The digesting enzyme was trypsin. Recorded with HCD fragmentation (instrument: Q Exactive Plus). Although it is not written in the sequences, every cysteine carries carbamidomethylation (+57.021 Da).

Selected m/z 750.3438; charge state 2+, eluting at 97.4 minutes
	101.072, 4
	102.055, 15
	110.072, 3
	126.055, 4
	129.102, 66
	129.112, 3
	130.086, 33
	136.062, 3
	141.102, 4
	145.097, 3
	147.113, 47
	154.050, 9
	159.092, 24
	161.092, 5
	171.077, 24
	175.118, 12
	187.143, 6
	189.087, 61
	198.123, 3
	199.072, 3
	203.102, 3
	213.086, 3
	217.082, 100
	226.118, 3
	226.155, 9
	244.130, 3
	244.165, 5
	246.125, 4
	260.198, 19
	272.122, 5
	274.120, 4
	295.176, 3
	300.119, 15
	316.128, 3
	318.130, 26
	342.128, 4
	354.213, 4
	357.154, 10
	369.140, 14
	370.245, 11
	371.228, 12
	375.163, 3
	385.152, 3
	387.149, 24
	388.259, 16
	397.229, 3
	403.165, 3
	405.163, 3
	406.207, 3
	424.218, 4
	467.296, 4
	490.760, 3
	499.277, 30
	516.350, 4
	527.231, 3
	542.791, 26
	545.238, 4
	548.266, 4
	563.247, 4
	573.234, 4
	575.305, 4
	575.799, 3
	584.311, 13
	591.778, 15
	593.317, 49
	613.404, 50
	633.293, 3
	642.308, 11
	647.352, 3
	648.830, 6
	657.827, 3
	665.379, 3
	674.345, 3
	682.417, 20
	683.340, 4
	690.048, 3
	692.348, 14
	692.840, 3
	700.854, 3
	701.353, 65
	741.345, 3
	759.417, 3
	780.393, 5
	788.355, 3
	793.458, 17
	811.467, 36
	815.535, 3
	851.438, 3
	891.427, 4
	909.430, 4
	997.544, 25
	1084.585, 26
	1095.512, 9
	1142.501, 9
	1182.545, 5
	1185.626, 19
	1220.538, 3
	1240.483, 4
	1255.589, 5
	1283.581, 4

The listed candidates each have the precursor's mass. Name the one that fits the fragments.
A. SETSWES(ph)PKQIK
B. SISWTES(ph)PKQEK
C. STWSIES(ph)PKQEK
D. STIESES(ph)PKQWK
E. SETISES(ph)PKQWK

A fits best. How many b and y ions does each candidate match? 17 for A, 1 for B, 3 for C, 2 for D and 7 for E.

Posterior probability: 0.99
Identified fragments: 217.082 b2, 129.102 y1-18, 701.353 prec-98(2+), 189.087 a2, 613.404 y5, 593.317 y10-98(2+), 147.113 y1, 811.467 y7-98, 130.086 y1-17, 499.277 y8-98(2+), 318.130 b3, 1084.585 y9-98, 542.791 y9-98(2+), 997.544 y8-98, 159.092 imm(W), 387.149 b4-18, 682.417 y6-98, 260.198 y2, 1185.626 y10-98, 388.259 y3, 300.119 b3-18, 591.778 y9(2+), 102.055 imm(E), 371.228 y3-17, 642.308 y10(2+), 370.245 y3-18, 357.154 internal TSW-18, 1095.512 y8, 226.155 internal PK, 1142.501 b10-98, 780.393 y6, 1255.589 b11-98, 1182.545 y9, 1283.581 y10, 274.120 internal SW, 891.427 y7-18, 246.125 internal SW-28, 516.350 y4, 573.234 b5-18, 548.266 y8(2+), 467.296 internal PKQI, 101.072 imm(Q), 354.213 internal PKQ, 909.430 y7, 1240.483 b10, 633.293 y10-18(2+), 741.345 prec-18(2+), 199.072 b2-18, 316.128 internal WE, 405.163 b4, 375.163 internal TSW, 657.827 y11-98(2+)